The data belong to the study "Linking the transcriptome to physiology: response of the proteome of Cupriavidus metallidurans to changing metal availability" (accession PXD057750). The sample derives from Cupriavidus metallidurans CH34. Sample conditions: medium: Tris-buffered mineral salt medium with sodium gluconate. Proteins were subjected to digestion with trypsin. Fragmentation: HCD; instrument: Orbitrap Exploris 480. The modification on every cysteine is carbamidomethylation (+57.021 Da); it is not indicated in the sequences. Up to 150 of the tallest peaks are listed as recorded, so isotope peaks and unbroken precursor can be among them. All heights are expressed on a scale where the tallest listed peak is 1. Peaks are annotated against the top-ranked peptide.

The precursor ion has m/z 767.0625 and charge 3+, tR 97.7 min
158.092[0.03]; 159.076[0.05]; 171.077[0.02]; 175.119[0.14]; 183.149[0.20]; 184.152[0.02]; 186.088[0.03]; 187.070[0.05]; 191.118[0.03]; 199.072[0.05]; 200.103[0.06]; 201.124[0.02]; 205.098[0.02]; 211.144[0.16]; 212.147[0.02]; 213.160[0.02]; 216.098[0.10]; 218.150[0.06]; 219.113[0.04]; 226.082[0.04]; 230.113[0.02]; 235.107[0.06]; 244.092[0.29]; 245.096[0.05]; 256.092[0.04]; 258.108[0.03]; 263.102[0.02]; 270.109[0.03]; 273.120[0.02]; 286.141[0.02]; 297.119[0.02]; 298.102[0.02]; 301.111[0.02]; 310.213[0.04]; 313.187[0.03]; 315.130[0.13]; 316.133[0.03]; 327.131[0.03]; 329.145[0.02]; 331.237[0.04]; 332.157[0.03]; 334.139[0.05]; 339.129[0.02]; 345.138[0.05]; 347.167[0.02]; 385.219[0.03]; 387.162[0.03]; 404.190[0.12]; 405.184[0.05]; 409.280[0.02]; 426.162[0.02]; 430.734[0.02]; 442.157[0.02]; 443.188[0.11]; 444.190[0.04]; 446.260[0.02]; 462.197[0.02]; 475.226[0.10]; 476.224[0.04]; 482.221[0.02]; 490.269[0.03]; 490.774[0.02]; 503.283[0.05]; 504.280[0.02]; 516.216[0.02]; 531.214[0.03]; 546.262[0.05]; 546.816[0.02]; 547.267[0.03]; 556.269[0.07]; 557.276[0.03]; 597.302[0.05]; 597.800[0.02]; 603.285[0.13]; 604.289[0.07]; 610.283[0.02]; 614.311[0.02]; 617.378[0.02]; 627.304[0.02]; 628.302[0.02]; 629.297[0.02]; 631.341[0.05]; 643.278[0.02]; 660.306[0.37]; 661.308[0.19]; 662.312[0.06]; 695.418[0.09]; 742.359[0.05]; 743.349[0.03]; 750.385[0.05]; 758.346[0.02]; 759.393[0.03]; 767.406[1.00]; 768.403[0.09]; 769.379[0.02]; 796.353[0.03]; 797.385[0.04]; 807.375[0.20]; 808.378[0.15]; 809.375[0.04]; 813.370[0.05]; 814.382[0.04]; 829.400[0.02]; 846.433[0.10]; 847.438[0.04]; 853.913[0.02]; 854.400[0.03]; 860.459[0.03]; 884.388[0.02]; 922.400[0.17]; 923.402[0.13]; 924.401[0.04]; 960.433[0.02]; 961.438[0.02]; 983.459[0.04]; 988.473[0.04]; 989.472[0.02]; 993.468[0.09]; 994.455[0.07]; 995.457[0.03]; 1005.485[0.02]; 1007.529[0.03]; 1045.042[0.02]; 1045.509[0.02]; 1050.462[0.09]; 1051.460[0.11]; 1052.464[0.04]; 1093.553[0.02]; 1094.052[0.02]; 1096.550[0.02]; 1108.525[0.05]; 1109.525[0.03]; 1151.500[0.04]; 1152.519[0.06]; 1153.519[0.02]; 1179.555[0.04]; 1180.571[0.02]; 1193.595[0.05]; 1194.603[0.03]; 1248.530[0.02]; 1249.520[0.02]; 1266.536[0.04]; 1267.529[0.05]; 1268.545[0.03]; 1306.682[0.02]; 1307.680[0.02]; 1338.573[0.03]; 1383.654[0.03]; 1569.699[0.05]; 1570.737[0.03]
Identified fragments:
218.150  y2
331.237  y3
446.260  y4
503.283  y5
631.341  y6
759.393  y7
846.433  y8
1108.525  y10
1179.555  y11
1383.654  y13
1569.699  y15
988.473  y19^2+
1045.042  y20^2+
1093.553  y21^2+
211.144  b2
1306.682  b13
201.124  y2-NH3
614.311  y6-NH3
742.359  y7-NH3
829.400  y8-NH3
546.262  y10-NH3^2+
183.149  a2
184.152  a2 iso1
212.147  b2 iso1
847.438  y8 iso1
1094.052  y21^2+ iso1
1109.525  y10 iso1
1307.680  b13 iso1
Peptide call: IPIVVAHGEGFADFSQQGDIAK [confident, 99%]
PTMs: none; Monoisotopic mass: 2298.1644 Da; Mass error: +0.5 ppm; Explained intensity: 15%; Bond coverage: 15 of 21; Protein match: Phosphoribosylformylglycinamidine synthase (purL, Q1LM77); Residues: 1243-1264; Precursor neutral mass: 2298.166 Da
Further peaks fit a co-eluting peptide: NEAQIADAFADTGADFGGAAGGDR (3+, m/z 766.34): y1 175.119, b2 244.092, b3 315.130, y3 347.167, y4 404.190, b4 443.188, y5 475.226, b5 556.269, y7 603.285, y8 660.306, y9 807.375, b8 813.370, y10 922.400, y12 1050.462, y13 1151.500, y14 1266.536